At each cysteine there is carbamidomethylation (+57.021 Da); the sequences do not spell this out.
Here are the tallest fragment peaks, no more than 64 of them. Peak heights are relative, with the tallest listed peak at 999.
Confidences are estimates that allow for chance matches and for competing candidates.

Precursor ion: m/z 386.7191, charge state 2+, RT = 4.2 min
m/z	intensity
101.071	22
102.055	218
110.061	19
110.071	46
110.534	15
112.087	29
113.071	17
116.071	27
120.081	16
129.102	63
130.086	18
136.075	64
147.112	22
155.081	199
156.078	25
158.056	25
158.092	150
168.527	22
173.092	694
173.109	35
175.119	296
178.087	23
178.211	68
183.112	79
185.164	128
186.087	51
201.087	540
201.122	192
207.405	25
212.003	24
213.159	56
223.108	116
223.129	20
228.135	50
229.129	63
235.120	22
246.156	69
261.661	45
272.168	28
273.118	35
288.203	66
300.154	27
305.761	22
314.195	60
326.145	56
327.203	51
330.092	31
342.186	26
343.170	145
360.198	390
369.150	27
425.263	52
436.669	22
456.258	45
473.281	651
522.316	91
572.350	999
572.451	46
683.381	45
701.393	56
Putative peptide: AEVINAR
Confidence: very high
Other candidates: none in contention
Modified residues: none | Elemental formula: C32H57N11O11 | Matched intensity: 73% | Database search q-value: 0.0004 | Observed mass: 771.424 Da
Ion assignments: E immonium = 102.055; R-NH3 immonium = 112.087; y1-NH3 = 158.092; a2 = 173.092; y1 = 175.119; internal VI-CO = 185.164; internal NA = 186.087; b2 = 201.087; internal VI = 213.159; internal IN = 228.135; y2-NH3 = 229.129; y2 = 246.156; b3 = 300.154; internal VIN = 327.203; y3-H2O = 342.186; y3-NH3 = 343.170; y3 = 360.198; y4-NH3 = 456.258; y4 = 473.281; y5 = 572.350; y6-H2O = 683.381; y6 = 701.393

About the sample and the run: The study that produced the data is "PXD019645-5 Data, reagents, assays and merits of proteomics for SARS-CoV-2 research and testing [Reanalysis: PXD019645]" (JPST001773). Digestion: trypsin. Source instrument: Orbitrap Fusion Lumos.